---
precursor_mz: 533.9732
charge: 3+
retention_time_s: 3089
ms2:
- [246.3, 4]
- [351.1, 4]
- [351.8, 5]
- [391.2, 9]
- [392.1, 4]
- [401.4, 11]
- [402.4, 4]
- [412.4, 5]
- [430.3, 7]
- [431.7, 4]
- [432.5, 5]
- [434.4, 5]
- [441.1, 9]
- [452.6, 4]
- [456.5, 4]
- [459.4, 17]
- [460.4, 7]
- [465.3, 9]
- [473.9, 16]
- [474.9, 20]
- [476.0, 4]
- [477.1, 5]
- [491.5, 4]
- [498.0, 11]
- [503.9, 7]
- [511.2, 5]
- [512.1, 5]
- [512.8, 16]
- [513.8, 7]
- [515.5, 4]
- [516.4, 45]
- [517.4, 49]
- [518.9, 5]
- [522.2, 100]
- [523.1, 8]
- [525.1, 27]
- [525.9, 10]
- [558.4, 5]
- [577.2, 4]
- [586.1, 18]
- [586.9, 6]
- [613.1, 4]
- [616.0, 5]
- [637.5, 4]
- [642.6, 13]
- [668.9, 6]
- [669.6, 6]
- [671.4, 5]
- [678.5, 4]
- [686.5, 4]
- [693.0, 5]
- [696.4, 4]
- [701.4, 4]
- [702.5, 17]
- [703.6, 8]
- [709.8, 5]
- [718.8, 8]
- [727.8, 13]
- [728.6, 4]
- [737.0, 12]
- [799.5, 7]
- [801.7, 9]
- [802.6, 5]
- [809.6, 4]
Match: GASTIQLQVNQTIVK (confidence 99%)
Elemental formula: C69H122N20O23
Precursor error: -0.9 ppm
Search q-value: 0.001
Residues the ladder does not order: G1-T4, N10-I13, V14-K15
Labelled peaks:
  246.3 y2 +VK
  702.5 y6
  801.7 y7 +V
  401.4 y7++
  465.3 y8++ +Q
  522.2 y9++ +L
  586.1 y10++ +Q
  642.6 y11++ +I
  430.3 b5
  558.4 b6 +Q
  671.4 b7 +L
  799.5 b8 +Q
  512.8 y9-H2O++
  391.2 b8-H2O++
  441.1 b9-H2O++
  498.0 b10-H2O++
  727.8 b14++ or y13-H2O++
  703.6 y6 iso1
  802.6 y7 iso1

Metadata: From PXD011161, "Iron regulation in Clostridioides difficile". The specimen is from Clostridioides difficile 050-P50-2011. Experimental condition: material: cells (cytoplasmic proteome); genotype: wild type; treatment: high iron; dose: 15 µM iron; time: exponential growth phase; medium: Clostridium difficile minimal medium (CDMM). Digestion was done with trypsin. Instrument and fragmentation method: LTQ Orbitrap Elite, CID. Fragments were measured at unit resolution, so match them within 0.5 m/z.